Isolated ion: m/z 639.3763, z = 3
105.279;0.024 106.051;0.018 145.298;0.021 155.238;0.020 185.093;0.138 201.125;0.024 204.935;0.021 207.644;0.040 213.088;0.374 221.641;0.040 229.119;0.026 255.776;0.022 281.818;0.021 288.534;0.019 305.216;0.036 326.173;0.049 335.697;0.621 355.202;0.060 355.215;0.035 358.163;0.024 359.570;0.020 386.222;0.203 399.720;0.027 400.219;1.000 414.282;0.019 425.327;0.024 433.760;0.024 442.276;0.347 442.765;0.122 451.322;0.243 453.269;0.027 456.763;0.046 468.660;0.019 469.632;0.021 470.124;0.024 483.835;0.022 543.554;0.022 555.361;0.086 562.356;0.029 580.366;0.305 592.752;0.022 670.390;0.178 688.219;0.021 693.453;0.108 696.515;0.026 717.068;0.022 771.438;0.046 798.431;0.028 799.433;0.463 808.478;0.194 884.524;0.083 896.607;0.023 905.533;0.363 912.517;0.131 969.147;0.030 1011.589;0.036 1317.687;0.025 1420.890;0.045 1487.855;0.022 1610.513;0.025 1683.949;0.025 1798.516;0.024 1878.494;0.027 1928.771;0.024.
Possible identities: {"[+304.2071]-HIDEIVPDIEK[+304.2071]": 0.99}
Error: +8.3 ppm; Share of listed intensity explained: 81%; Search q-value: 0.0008; Protein's organism: Mus musculus; Stretches of unproven order: none
Interpreted peaks:
105.279;0.024[n/a] 106.051;0.018[n/a] 145.298;0.021[n/a] 155.238;0.020[n/a] 185.093;0.138[internal PD-CO] 201.125;0.024[internal ID-CO] 204.935;0.021[n/a] 207.644;0.040[n/a] 213.088;0.374[internal PD] 221.641;0.040[b1^2] 229.119;0.026[internal ID] 255.776;0.022[n/a] 281.818;0.021[n/a] 288.534;0.019[n/a] 305.216;0.036[tag ion] 326.173;0.049[internal PDI] 335.697;0.621[b3^2] 355.202;0.060[n/a] 355.215;0.035[n/a] 358.163;0.024[internal IDE] 359.570;0.020[n/a] 386.222;0.203[n/a] 399.720;0.027[n/a] 400.219;1.000[b4^2] 414.282;0.019[a1] 425.327;0.024[n/a] 433.760;0.024[n/a] 442.276;0.347[b1] 442.765;0.122[n/a] 451.322;0.243[y1] 453.269;0.027[y5^2] 456.763;0.046[b5^2] 468.660;0.019[n/a] 469.632;0.021[n/a] 470.124;0.024[n/a] 483.835;0.022[n/a] 543.554;0.022[n/a] 555.361;0.086[b2] 562.356;0.029[y2-H2O] 580.366;0.305[y2] 592.752;0.022[n/a] 670.390;0.178[b3] 688.219;0.021[n/a] 693.453;0.108[y3] 696.515;0.026[n/a] 717.068;0.022[n/a] 771.438;0.046[a4] 798.431;0.028[n/a] 799.433;0.463[b4] 808.478;0.194[y4] 884.524;0.083[a5] 896.607;0.023[n/a] 905.533;0.363[y5] 912.517;0.131[b5] 969.147;0.030[n/a] 1011.589;0.036[b6] 1317.687;0.025[n/a] 1420.890;0.045[n/a] 1487.855;0.022[n/a] 1610.513;0.025[n/a] 1683.949;0.025[n/a] 1798.516;0.024[n/a] 1878.494;0.027[n/a] 1928.771;0.024[n/a].

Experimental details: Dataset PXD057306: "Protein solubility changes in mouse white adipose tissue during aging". The origin of the sample is Mus musculus. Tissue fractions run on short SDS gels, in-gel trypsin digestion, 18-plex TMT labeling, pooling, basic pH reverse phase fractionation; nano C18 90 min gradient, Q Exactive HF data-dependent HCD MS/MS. The sample: run type: fraction series; material: white adipose tissue; fraction: basic pH reverse phase fraction 26. Protease: trypsin. How were the spectra acquired? On Q Exactive HF, using HCD.